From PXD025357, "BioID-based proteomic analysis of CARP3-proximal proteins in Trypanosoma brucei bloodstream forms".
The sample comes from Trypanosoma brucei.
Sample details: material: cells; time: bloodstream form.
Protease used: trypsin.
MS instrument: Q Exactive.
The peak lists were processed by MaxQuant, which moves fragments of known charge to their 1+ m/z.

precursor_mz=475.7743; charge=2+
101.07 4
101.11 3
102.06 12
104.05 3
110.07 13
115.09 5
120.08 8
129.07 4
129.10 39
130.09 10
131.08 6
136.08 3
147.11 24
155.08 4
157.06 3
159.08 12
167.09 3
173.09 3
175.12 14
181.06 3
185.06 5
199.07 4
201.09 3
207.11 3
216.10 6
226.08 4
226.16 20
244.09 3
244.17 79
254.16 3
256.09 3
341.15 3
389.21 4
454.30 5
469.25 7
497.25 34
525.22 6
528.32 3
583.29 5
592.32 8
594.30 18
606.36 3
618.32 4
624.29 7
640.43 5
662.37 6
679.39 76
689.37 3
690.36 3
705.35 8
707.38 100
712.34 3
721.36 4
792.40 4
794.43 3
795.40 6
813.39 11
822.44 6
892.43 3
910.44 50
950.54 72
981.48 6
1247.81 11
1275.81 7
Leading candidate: RPNEPLPK
Assignment confidence: 0.99
Other contenders: none found
Elemental formula: C42H71N13O12
Theoretical neutral mass: 949.5345 Da
Bond coverage: 5 of 7
Labelled peaks: 707.38 [b6], 244.17 [y2], 679.39 [a6], 950.54 [parent], 129.10 [y1-H2O], 497.25 [b4], 147.11 [y1], 226.16 [y2-H2O], 594.30 [b5], 102.06 [immonium E], 130.09 [y1-NH3], 469.25 [a4], 216.10 [int NE-CO], 454.30 [y4], 226.08 [int NE-H2O], 389.21 [y7-NH3++], 690.36 [b6-NH3], 101.11 [immonium K], 254.16 [b2], 341.15 [int PNE], 244.09 [int NE], 689.37 [b6-H2O]